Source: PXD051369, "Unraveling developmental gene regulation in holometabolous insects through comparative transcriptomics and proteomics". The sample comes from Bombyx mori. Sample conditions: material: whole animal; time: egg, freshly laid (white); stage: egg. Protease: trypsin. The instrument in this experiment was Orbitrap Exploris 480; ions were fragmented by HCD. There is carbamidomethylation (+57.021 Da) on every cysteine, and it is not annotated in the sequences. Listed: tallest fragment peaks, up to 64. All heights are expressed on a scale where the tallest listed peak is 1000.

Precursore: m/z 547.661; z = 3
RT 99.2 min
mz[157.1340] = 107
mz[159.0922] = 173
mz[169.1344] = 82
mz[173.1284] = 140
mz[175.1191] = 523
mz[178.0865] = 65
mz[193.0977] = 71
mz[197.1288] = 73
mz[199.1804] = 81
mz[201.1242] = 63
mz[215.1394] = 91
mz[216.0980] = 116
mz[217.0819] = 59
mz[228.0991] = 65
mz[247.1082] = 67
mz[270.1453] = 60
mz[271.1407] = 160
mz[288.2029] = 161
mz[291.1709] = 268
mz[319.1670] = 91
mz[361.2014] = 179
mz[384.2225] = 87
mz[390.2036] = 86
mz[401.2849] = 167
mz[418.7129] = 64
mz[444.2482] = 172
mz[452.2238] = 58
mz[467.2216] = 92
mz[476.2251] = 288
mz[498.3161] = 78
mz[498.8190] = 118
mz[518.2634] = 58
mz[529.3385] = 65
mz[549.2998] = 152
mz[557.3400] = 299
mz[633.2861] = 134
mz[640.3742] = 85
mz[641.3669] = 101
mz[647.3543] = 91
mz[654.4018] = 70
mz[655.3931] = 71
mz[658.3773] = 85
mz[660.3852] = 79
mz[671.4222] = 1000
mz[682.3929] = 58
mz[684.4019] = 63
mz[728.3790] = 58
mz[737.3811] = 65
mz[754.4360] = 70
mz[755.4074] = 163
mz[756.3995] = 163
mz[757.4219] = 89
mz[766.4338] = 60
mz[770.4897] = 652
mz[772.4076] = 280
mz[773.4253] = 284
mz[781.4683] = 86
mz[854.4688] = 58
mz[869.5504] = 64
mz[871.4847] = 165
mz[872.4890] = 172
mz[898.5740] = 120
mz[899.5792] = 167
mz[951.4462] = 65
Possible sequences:
1. KSEVITNVVNK[Formyl]LIR: 90%
Monoisotopic mass: 1639.9621 Da; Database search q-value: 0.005; Residues the ladder does not order: K1-V4, N10-K11
Ions assigned: 671.4222 is y5; 770.4897 is y6; 175.1191 is y1; 557.3400 is b5; 772.4076 is b7; 444.2482 is b4; 872.4890 is b8 iso1; 401.2849 is y3; 871.4847 is b8; 755.4074 is b7-NH3; 288.2029 is y2; 271.1407 is internal NK[Formyl]; 216.0980 is internal TN; 215.1394 is internal IT; 384.2225 is internal NK[Formyl]L; 658.3773 is b6; 640.3742 is b6-H2O; 197.1288 is internal IT-H2O; 654.4018 is y5-NH3; 529.3385 is a5; 869.5504 is y7; 217.0819 is internal SE; 854.4688 is b8-NH3